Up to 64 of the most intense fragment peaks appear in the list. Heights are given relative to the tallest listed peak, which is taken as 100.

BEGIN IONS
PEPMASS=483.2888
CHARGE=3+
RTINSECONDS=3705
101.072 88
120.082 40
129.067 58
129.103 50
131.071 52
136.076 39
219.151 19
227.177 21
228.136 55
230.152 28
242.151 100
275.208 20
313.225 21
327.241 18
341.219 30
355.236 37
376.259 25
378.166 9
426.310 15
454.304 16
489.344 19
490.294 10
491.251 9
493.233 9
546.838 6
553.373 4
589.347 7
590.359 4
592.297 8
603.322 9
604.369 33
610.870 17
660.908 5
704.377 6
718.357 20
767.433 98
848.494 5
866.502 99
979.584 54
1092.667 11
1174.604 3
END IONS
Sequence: GAVGALLVYDITKK
Certainty: 99%
PTMs: none; Calculated monoisotopic mass: 1446.8446 Da; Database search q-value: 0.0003; From protein: Ras-related protein Rab-11A (PF3D7_1320600, Q76NM4); Residues: 84-97; Observed mass: 1446.845 Da
What each peak is: 242.151 internal GAL, 866.502 y7, 767.433 y6, 101.072 a2, 129.067 b2, 228.136 b3, 979.584 y8, 129.103 y1-H2O, 136.076 immonium Y, 355.236 internal GALL, 604.369 y5, 341.219 internal VGAL, 230.152 internal TK, 376.259 y3, 227.177 internal LL, 275.208 y2, 489.344 y4, 610.870 y11²⁺, 1092.667 y9, 490.294 y8²⁺, 493.233 internal YDIT, 378.166 internal VYD, 491.251 internal LVYD, 546.838 y9²⁺, 848.494 y7-H2O

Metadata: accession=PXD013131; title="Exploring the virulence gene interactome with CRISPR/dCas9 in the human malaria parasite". The sample under study is from Plasmodium falciparum 3D7. Sample details: strain: 3D7. Cleaved with trypsin. Data were collected with HCD fragmentation on Q Exactive HF-X.